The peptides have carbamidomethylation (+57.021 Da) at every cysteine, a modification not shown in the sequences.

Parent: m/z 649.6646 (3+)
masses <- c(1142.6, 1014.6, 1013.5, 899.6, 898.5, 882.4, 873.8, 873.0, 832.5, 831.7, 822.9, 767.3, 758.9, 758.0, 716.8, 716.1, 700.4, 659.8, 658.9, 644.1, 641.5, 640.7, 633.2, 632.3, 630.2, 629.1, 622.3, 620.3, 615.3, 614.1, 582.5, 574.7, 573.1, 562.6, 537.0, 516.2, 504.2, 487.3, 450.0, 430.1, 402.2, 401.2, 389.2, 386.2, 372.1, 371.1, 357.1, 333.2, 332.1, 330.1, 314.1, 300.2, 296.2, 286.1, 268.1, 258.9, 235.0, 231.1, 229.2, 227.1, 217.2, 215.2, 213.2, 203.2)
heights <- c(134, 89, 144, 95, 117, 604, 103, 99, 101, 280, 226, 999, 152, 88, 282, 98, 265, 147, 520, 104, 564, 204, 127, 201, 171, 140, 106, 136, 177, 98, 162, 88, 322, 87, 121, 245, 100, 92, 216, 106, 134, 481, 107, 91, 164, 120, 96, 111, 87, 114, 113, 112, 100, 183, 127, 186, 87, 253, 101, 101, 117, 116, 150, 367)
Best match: ALTETDGDMDK(+70.04)AIDLLR (confidence 80%)
What each peak is:
401.2 y3
700.4 y6
898.5 y7
1013.5 y8
573.1 y9^2+
630.2 y10^2+
658.9 y11^2+
767.3 y13^2+
831.7 y14^2+
882.4 y15^2+
286.1 b3
268.1 b3-H2O
615.3 b11-H2O^2+
716.8 y12^2+ or b13^2+
1014.6 y8 isotope

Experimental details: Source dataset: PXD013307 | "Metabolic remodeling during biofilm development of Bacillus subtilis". The biological material was derived from Bacillus subtilis subsp. subtilis NCIB 3610 = ATCC 6051 = DSM 10. Conditions of this sample: strain: NCIB 3610; material: pellicle biofilm cells; time: 28 h. Cleavage enzyme: trypsin. Fragmented using HCD. Fragment tolerance: 0.5 m/z.